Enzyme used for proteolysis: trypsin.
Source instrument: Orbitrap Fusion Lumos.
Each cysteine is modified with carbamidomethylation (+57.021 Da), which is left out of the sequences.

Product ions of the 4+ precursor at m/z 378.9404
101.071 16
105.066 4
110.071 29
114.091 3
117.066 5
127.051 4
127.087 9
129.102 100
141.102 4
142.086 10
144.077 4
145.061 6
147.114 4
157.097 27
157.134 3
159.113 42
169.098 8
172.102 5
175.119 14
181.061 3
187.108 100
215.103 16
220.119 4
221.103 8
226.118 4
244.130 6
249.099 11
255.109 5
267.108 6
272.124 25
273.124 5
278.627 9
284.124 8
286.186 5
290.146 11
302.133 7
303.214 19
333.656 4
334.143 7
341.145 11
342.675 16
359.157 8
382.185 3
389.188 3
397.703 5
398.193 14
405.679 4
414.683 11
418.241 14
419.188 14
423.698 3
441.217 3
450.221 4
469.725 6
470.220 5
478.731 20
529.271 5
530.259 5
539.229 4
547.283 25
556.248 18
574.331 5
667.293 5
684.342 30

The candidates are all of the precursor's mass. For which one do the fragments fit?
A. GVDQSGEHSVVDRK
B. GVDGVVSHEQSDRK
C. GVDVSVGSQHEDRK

C
How many b and y ions match? 6 for A, 7 for B and 10 for C.

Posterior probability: 99%
Interpreted peaks: [(101.07, "imm. Q"), (110.07, "imm. H"), (117.07, "int GS-CO"), (127.05, "int GS-H2O"), (129.10, "a2"), (145.06, "int GS"), (147.11, "y1"), (157.10, "b2"), (159.11, "int VS-CO"), (169.10, "int VS-H2O"), (187.11, "int VS"), (215.10, "int VD"), (244.13, "a3"), (249.10, "int HE-H2O"), (267.11, "int HE"), (272.12, "b3"), (284.12, "int DVS-H2O"), (286.19, "y2-NH3"), (302.13, "int DVS"), (303.21, "y2"), (342.68, "y5++"), (397.70, "y6-H2O++"), (398.19, "y6-NH3++"), (418.24, "y3"), (441.22, "y7-H2O++"), (450.22, "y7++"), (469.73, "y8-H2O++"), (470.22, "y8-NH3++"), (478.73, "y8++"), (529.27, "y4-H2O"), (530.26, "y4-NH3"), (547.28, "y4"), (684.34, "y5")]